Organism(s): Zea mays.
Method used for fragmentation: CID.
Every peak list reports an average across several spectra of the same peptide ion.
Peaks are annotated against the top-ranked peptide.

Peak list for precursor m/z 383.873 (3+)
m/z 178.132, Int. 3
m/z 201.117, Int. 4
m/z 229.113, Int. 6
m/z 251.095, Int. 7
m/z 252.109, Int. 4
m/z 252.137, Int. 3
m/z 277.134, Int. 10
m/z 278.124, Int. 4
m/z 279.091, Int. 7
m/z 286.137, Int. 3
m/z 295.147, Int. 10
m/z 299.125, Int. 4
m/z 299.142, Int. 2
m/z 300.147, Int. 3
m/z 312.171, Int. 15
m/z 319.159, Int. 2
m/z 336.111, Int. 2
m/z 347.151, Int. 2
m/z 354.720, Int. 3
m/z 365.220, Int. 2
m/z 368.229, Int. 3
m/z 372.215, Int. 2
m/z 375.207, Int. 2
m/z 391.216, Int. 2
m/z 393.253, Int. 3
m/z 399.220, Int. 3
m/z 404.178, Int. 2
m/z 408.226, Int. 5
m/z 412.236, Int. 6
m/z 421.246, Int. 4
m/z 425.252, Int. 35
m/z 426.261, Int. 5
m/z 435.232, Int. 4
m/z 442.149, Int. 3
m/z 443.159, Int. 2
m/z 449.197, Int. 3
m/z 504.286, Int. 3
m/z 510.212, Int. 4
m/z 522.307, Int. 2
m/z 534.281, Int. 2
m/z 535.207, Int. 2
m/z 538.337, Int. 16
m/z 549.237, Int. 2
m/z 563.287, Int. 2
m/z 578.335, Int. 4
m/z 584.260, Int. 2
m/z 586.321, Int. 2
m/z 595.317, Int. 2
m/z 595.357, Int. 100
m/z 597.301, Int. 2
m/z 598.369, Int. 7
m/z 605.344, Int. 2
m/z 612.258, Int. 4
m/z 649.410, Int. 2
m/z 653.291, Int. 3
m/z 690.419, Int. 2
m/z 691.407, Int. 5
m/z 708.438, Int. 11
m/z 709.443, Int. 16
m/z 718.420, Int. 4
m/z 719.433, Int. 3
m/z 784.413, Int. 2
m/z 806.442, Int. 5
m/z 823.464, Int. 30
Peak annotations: 312.171: y2 +HR; 425.252: y3 +L; 538.337: y4 +I; 595.357: y5 +G; 708.438: y6 +L; 354.720: y6^2; 823.464: y7 +D; 412.236: y7^2; 442.149: b3 +YYD; 612.258: b5 +LG; 295.147: y2-NH3; 408.226: y3-NH3; 578.335: y5-NH3; 691.407: y6-NH3; 806.442: y7-NH3; 584.260: a5; 201.117: internal-DL-CO; 229.113: internal-DL; 251.095: internal-YD-CO; 279.091: internal-YD; 286.137: internal-DLG; 399.220: internal-DLGI; 421.246: internal-GILH; 449.197: internal-YDLG; 426.261: y3 13C; 443.159: b3 13C
Peptide candidates:
- YYDLGILHR - very high
Mods: none | Formula: C54H80N14O14 | Calculated mass: 1148.5978 Da | Intensity explained: 70% | Bond coverage: 6 of 8 | Residues the ladder does not order: H8-R9